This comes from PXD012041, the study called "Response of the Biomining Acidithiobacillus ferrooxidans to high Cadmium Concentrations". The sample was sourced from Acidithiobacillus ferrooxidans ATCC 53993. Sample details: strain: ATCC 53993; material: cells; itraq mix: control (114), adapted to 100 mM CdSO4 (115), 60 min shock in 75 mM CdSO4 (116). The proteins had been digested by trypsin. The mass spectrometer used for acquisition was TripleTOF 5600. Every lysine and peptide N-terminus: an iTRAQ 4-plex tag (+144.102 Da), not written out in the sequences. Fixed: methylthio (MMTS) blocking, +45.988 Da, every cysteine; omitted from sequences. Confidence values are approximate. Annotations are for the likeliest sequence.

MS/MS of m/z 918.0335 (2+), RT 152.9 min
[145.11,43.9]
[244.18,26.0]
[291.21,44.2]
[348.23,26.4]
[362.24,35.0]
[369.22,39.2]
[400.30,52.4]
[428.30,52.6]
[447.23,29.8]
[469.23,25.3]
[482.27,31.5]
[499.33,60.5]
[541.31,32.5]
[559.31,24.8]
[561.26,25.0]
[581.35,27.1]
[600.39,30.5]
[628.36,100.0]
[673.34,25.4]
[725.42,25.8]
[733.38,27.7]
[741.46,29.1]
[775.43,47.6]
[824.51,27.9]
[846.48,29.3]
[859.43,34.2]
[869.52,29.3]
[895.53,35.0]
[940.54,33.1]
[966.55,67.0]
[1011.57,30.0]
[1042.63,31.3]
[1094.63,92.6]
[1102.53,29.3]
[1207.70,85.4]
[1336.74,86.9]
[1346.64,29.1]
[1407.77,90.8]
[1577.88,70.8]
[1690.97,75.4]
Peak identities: 369.22 y3 +PPR; 541.31 y5 +TA; 725.42 y7 +AL; 824.51 y8 +V; 895.53 y9 +A; 966.55 y10 +A; 1094.63 y11 +Q; 1207.70 y12 +L; 1336.74 y13 +E; 1407.77 y14 +A; 1577.88 y16 +GL; 428.30 b3 +LGL; 499.33 b4 +A; 628.36 b5 +E; 741.46 b6 +L; 869.52 b7 +Q; 940.54 b8 +A; 1011.57 b9 +A; 400.30 a3
Best match: LGLAELQAAVALTAPPR, secure
Modifications: only the fixed ones | Calculated mass: 1834.0798 Da | Explained intensity: 60% | Bonds covered: 11 of 16 | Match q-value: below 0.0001 | Stretches of unproven order: G2-L3, A11-L12, T13-A14, P15-R17